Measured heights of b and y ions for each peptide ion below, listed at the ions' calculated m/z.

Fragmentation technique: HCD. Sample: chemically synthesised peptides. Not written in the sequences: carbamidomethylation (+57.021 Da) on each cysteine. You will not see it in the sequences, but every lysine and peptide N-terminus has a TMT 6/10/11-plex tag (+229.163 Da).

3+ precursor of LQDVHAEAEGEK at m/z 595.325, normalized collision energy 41
343.254[8] b1,
376.276[16] y1,
411.737[26] b5^2+,
447.256[7] b6^2+,
471.313[8] b2,
505.318[4] y2,
511.777[6] b7^2+,
547.296[1] b8^2+,
550.283[2] y8^2+,
562.340[22] y3,
586.340[100] b3,
685.408[52] b4,
691.382[10] y4,
762.419[12] y5,
822.467[2] b5,
891.462[8] y6,
962.499[8] y7

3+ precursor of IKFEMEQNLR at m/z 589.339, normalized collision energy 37
175.119[100] y1,
288.203[12] y2,
343.254[41] b1,
350.760[30] b2^2+,
402.246[8] y3,
424.294[20] b3^2+,
488.815[94] b4^2+,
530.305[49] y4,
554.335[64] b5^2+,
618.857[89] b6^2+,
659.347[20] y5,
682.886[87] b7^2+,
712.382[64] y9^2+,
739.908[82] b8^2+,
790.388[50] y6,
796.450[29] b9^2+,
919.430[22] y7,
1066.499[34] y8,
1236.706[7] b6

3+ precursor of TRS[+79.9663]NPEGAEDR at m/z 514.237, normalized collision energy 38
175.119[100] y1,
244.163[31] b2^2+,
290.146[66] y2,
327.662[24] b3^2+,
331.218[5] b1,
384.684[15] b4^2+,
387.175[30] y7^2+,
490.226[6] y4,
497.731[9] b6^2+,
526.242[13] b7^2+,
547.247[67] y5,
561.761[9] b8^2+,
626.282[15] b9^2+,
676.290[22] y6,
683.796[14] b10^2+,
773.342[73] y7,
887.385[20] y8

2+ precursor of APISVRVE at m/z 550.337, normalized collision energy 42
148.060[14] y1,
247.129[13] y2,
301.207[100] b1,
398.260[13] b2,
403.230[11] y3,
427.276[68] b6^2+,
476.811[7] b7^2+,
502.298[6] y4,
511.344[42] b3,
589.330[19] y5,
598.376[72] b4,
697.445[19] b5,
702.414[7] y6,
799.467[92] y7

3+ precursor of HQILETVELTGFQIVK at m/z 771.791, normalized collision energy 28
304.690[2] b3^2+,
358.747[3] y4^2+,
361.232[2] b4^2+,
367.229[1] b1,
376.276[40] y1,
425.753[7] b5^2+,
432.281[2] y5^2+,
475.344[76] y2,
476.277[17] b6^2+,
495.288[3] b2,
511.316[3] y7^2+,
525.811[11] b7^2+,
567.858[2] y8^2+,
588.428[47] y3,
590.332[100] b8^2+,
608.372[6] b3,
646.874[30] b9^2+,
697.398[24] b10^2+,
716.487[30] y4,
721.456[5] b4,
725.909[10] b11^2+,
799.443[8] b12^2+,
850.498[7] b5,
863.472[14] b13^2+,
920.014[10] b14^2+,
920.577[30] y6,
951.546[4] b6,
1021.624[14] y7,
1050.615[7] b7,
1134.708[4] y8,
1179.657[10] b8,
1263.751[4] y9,
1292.741[6] b9,
1393.789[2] b10,
1450.810[2] b11,
1597.879[1] b12

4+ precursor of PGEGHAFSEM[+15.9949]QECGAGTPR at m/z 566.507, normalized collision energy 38
175.119[17] y1,
272.172[23] y2,
359.669[7] y7^2+,
373.219[7] y3,
430.241[70] y4,
501.278[33] y5,
558.299[100] y6,
571.277[13] b9^2+,
644.795[18] b10^2+,
708.824[15] b11^2+,
718.330[59] y7,
773.346[11] b12^2+,
847.373[10] y8,
881.872[6] b14^2+

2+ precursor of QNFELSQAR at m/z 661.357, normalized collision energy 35
175.119[100] y1,
246.156[11] y2,
287.669[4] y5^2+,
358.229[51] b1,
374.215[8] y3,
461.247[15] y4,
472.272[39] b2,
574.331[40] y5,
619.340[31] b3,
703.373[14] y6,
748.383[100] b4,
850.442[16] y7,
861.467[32] b5,
948.499[24] b6,
964.485[31] y8,
1076.557[14] b7,
1147.594[16] b8

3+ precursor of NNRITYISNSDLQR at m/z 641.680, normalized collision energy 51
175.119[100] y1,
303.178[13] y2,
307.682[23] b3^2+,
344.213[34] b1,
414.748[10] b5^2+,
416.262[59] y3,
458.256[28] b2,
496.280[16] b6^2+,
531.289[5] y4,
552.822[5] b7^2+,
596.338[6] b8^2+,
614.357[5] b3,
618.321[4] y5,
653.359[6] b9^2+,
727.441[2] b4,
732.363[3] y6,
754.389[2] b11^2+,
790.413[2] y13^2+,
819.396[9] y7,
932.480[5] y8,
991.552[3] b6,
1095.543[2] y9,
1196.591[1] y10

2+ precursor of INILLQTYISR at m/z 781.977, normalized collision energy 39
175.119[72] y1,
262.151[17] y2,
343.254[93] b1,
375.235[14] y3,
457.297[100] b2,
538.298[12] y4,
570.381[73] b3,
639.346[17] y5,
683.465[96] b4,
767.405[20] y6,
796.549[70] b5,
880.489[37] y7,
924.608[26] b6,
993.573[43] y8,
1025.656[19] b7,
1106.657[23] y9,
1220.700[74] y10,
1388.835[9] b10

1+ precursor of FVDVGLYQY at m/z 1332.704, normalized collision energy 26
310.140[2] y2,
377.239[13] b1,
473.203[2] y3,
476.307[25] b2,
591.334[87] b3,
690.402[63] b4,
742.377[2] y6,
747.424[46] b5,
857.404[1] y7,
860.508[100] b6,
956.472[3] y8,
1023.571[91] b7,
1151.630[78] b8

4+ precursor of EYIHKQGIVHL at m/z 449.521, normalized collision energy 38
132.102[11] y1,
269.161[31] y2,
359.213[28] b1,
368.229[6] y3,
377.231[15] b5^3+,
386.713[15] b4^2+,
387.575[1] y8^3+,
419.917[35] b6^3+,
438.924[100] b7^3+,
476.619[20] b8^3+,
509.641[4] b9^3+,
512.329[2] y7^2+,
522.276[40] b2,
538.335[1] y5,
565.342[10] b5^2+,
580.859[2] y8^2+,
635.360[30] b3,
657.882[16] b7^2+,
714.424[8] b8^2+,
763.958[3] b9^2+,
772.419[2] b4

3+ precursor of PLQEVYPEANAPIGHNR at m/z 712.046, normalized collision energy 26
289.162[3] y2,
347.193[38] y6^2+,
382.712[10] y7^2+,
426.221[3] y3,
439.733[7] y8^2+,
440.307[3] b2,
475.252[14] y9^2+,
483.242[17] y4,
568.366[7] b3,
588.299[100] y11^2+,
596.326[3] y5,
669.831[24] y12^2+,
693.379[100] y6,
697.408[45] b4,
764.416[14] y7,
796.477[83] b5,
878.459[24] y8,
949.496[14] y9,
959.540[97] b6,
1078.539[7] y10,
1175.592[41] y11,
1185.635[7] b8,
1338.655[3] y12,
1441.752[7] b11

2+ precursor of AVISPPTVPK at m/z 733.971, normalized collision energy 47
301.207[100] b1,
376.276[18] y1,
400.276[81] b2,
473.328[81] y2,
513.360[26] b3,
572.397[8] y3,
600.392[16] b4,
673.445[1] y4,
770.497[3] y5,
867.550[3] y6